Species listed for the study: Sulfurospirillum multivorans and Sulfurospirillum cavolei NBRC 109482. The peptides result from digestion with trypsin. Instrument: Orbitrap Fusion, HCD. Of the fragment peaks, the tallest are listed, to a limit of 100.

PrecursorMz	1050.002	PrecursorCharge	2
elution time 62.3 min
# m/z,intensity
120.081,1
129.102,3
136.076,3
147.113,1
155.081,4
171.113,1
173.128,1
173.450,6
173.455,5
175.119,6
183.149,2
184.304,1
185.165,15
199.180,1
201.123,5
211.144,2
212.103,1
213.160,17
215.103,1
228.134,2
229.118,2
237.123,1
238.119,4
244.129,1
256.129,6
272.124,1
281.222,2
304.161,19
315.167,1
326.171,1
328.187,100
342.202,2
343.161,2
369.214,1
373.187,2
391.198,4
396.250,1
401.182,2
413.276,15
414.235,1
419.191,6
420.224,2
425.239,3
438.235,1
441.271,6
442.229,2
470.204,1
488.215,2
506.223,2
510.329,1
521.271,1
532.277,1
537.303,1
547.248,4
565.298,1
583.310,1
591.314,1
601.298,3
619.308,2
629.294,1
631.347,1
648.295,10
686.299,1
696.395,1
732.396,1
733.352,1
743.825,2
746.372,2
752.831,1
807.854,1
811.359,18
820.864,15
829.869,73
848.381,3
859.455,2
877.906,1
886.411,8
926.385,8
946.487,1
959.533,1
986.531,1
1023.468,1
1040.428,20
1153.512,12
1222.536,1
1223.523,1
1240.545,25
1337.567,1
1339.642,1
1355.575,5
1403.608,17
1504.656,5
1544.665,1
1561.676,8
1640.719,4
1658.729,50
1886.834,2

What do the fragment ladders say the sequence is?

The precursor appears at m/z 1050.002 with charge 2+; its neutral mass is 2097.989 Da.

y series, read from the C-terminus, starting from water plus a proton (19.018):
y1 175.119: +156.101 = R
y2 304.161: +129.042 = E
y3 419.191: +115.030 = D
y4 547.248: +128.057 = Q
y5 648.295: +101.047 = T
y6 811.359: +163.064 = Y
y7 926.385: +115.026 = D
y8 1040.428: +114.043 = N
y9 1153.512: +113.084 = L/I
y10 1240.545: +87.033 = S
y11 1403.608: +163.063 = Y
y12 1504.656: +101.048 = T
y13 1561.676: +57.020 = G
y14 1658.729: +97.053 = P
y16 1886.834: +228.105 = possibly D + L/I, or E + V, or M + P, or N + N
Subtract the last y ion from the whole peptide (MH+): 212.16 = possibly L/I + V

Reading the b ions from the N-terminus, with a proton (1.007) as the start:
b2 213.160: +212.153 = possibly L/I + V
b3 328.187: +115.027 = D
b4 441.271: +113.084 = L/I
b? 696.395: +255.124 = an unread stretch
b? 859.455: +163.060 = Y
b? 946.487: +87.032 = S

Partial sequence: [gap 212.153]DLPGTYSLNDYTQDER. Leu and Ile weigh the same, so both are written L.

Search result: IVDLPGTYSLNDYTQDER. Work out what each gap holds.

Gap 212.153 -> IV (212.152)
Peptide mass: 2097.985 Da (calculated).

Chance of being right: 99%
Peak labels:
Y immonium	136.076
PG internal	155.081
SL-CO internal	173.128
y1	175.119
LP-CO internal	183.149
a2	185.165
SL internal	201.123
LP internal	211.144
b2	213.160
VD internal	215.103
LN internal	228.134
DL internal	229.118
PGT-H2O internal	238.119
PGT internal	256.129
y2	304.161
SLN internal	315.167
DLP internal	326.171
b3	328.187
LND internal	343.161
LPGT internal	369.214
y3-H2O	401.182
a4	413.276
y3	419.191
VDLP internal	425.239
b4	441.271
LNDY internal	506.223
y4	547.248
PGTYSL internal	619.308
y5	648.295
b7	696.395
y12-H2O++	743.825
y12++	752.831
y6	811.359
y14-H2O++	820.864
y14++	829.869
b8	859.455
y15++	886.411
y7	926.385
b9	946.487
y8	1040.428
y9	1153.512
y10-H2O	1222.536
y10-NH3	1223.523
y10	1240.545
y11	1403.608
y12	1504.656
y13	1561.676
y14-H2O	1640.719
y14	1658.729
y16	1886.834